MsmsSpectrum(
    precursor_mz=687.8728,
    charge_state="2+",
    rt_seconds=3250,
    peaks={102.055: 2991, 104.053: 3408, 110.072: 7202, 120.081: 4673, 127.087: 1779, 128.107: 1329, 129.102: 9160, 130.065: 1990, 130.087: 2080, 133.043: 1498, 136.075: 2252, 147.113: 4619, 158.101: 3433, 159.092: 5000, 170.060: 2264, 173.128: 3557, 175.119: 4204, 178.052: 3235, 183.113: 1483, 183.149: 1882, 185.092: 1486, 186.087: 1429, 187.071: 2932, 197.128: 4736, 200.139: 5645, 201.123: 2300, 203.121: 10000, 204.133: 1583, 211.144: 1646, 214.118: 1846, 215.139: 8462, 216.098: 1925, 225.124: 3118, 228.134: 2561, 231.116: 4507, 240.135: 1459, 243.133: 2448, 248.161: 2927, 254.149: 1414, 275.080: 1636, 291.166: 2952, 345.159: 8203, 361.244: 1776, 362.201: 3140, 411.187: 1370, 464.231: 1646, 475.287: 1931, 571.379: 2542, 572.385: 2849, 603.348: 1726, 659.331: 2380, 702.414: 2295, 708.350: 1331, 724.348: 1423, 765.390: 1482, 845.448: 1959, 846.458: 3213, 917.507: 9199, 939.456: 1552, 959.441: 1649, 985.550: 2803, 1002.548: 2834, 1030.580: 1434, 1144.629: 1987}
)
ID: MVNISQVQLASGK [confident]
Mods: none | Monoisotopic mass: 1373.7337 Da | Explained intensity: 36% | Taxon: Dreissena polymorpha
What each peak is: {"y1": 147.11, "y2": 204.13, "y3": 291.17, "y4": 362.20, "y5": 475.29, "y6": 603.35, "y7": 702.41, "y9": 917.51, "y10": 1030.58, "y11": 1144.63, "b2": 231.12, "b3": 345.16, "y1-H2O": 129.10, "y1-NH3": 130.09, "a2": 203.12, "internal ASG": 216.10, "imm M": 104.05}

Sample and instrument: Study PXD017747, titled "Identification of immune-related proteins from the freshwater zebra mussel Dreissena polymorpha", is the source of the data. Organism of origin: Dreissena polymorpha. Proteolysis was carried out with trypsin. Mass spectrometer: Q Exactive HF.